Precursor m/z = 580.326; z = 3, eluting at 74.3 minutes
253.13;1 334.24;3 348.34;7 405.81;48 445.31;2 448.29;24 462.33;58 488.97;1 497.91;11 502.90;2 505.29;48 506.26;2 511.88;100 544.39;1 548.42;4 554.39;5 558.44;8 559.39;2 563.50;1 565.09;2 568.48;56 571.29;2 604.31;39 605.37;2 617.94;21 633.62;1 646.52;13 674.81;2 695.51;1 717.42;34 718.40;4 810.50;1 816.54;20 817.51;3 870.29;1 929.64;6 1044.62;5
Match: [TMT6plex]-SQIHDIVLVGGST[Formyl]R
Probability: 65%
Lower-ranked matches: [TMT6plex]-SQIHDIVLVGGS[Formyl]TR (25%)
Positional isomers that this scan does not fully resolve.
Precursor neutral mass: 1737.956 Da
Peak annotations (top candidate): 448.29 -> y4 | 505.29 -> y5 | 604.31 -> y6 | 717.42 -> y7 | 816.54 -> y8 | 929.64 -> y9 | 1044.62 -> y10 | 445.31 -> b2 | 558.44 -> b3 | 348.34 -> b4 2+ | 810.50 -> b5 | 405.81 -> b5 2+ | 462.33 -> b6 2+ | 511.88 -> b7 2+ | 568.48 -> b8 2+ | 617.94 -> b9 2+ | 646.52 -> b10 2+ | 502.90 -> b7-H2O 2+ | 506.26 -> y5 isotope | 605.37 -> y6 isotope | 817.51 -> y8 isotope

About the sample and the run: organism=Homo sapiens. Conditions of this sample: run type: fraction series; strain: Jurkat; material: cells; health: T-cell acute lymphoblastic leukemia cell line; time: 4 hours; tmt channels: vehicle (DMSO) x3, ALV1 1 µM, ALV2 1 µM; fraction: 21. Peptides were produced with trypsin as the protease. The instrument in this experiment was Orbitrap Fusion Lumos; ions were fragmented by CID. Fragment m/z values are accurate only to about 0.5.